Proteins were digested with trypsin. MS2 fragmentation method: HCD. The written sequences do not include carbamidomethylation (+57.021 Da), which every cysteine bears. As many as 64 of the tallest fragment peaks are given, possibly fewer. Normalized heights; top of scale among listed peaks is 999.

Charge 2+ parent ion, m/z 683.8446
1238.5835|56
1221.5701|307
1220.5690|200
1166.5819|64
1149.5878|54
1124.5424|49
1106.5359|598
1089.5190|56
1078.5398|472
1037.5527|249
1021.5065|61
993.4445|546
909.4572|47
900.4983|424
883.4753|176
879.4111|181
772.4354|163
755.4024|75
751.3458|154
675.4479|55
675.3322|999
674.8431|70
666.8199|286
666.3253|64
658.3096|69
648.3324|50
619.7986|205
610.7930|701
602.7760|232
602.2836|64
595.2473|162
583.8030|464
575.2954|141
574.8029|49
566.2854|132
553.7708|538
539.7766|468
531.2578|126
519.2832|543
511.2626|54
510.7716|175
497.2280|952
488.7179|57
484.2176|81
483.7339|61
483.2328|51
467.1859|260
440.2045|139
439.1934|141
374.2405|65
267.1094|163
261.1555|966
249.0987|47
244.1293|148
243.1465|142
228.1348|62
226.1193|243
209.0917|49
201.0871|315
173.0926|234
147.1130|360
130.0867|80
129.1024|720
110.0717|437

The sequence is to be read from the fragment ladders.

The precursor appears at m/z 683.8446 with charge 2+; its neutral mass is 1365.675 Da.

The y series goes from the C-terminus, and its starting value is water plus a proton (19.018):
y1 147.1130: +128.0952 = K
y2 261.1555: +114.0425 = N
y3 374.2405: +113.0850 = L/I
y ion 772.4354: +398.1949 = an unread stretch
y ion 900.4983: +128.0629 = Q
y ion 1037.5527: +137.0544 = H
y ion 1166.5819: +129.0292 = E
From the last y ion up to MH+: 200.10 = maybe L/I + S, or T + V; order not shown

The b-ion series, read from the N-terminus, with a start of 1.007 (one proton):
b2 201.0871: +200.0798 = maybe A + E; order not shown
b4 467.1859: +266.0988 = maybe E + H; order not shown
b5 595.2473: +128.0614 = Q
b6 751.3458: +156.0985 = R
b7 879.4111: +128.0653 = Q
b8 993.4445: +114.0334 = N
b9 1106.5359: +113.0914 = L/I
b10 1220.5690: +114.0331 = N
From: last b ion; to: whole peptide (MH+ - H2O); difference: 128.10 = K

Partial sequence: {200.0798}EHQRQNLNK. L = Leu or Ile.

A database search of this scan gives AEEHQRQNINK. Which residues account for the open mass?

200.0798: AE, 200.080 by calculation
Its calculated mass is 1365.675 Da, and the precursor gives 1365.675.

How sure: 0.99
Matched peaks: 675.3322 -> precursor-NH3++, 261.1555 -> y2, 497.2280 -> b8++, 129.1024 -> y1-H2O, 610.7930 -> b10++, 1106.5359 -> b9, 993.4445 -> b8, 519.2832 -> y8++, 553.7708 -> b9++, 1078.5398 -> a9, 583.8030 -> y9++, 110.0717 -> H immonium, 900.4983 -> y7, 147.1130 -> y1, 201.0871 -> b2, 467.1859 -> b4, 1037.5527 -> y8, 173.0926 -> a2, 1220.5690 -> b10, 879.4111 -> b7, 883.4753 -> y7-NH3, 510.7716 -> y8-NH3++, 772.4354 -> y6, 267.1094 -> internal EH, 595.2473 -> b5, 751.3458 -> b6, 244.1293 -> y2-NH3, 243.1465 -> y2-H2O, 439.1934 -> a4, 575.2954 -> y9-NH3++, 440.2045 -> b7++, 130.0867 -> y1-NH3, 755.4024 -> y6-NH3, 674.8431 -> precursor-H2O++, 374.2405 -> y3, 1166.5819 -> y9, 602.2836 -> b10-NH3++, 228.1348 -> internal NI, 488.7179 -> b8-NH3++, 1089.5190 -> b9-NH3, 1149.5878 -> y9-NH3, 648.3324 -> y10++, 574.8029 -> y9-H2O++, 249.0987 -> internal EH-H2O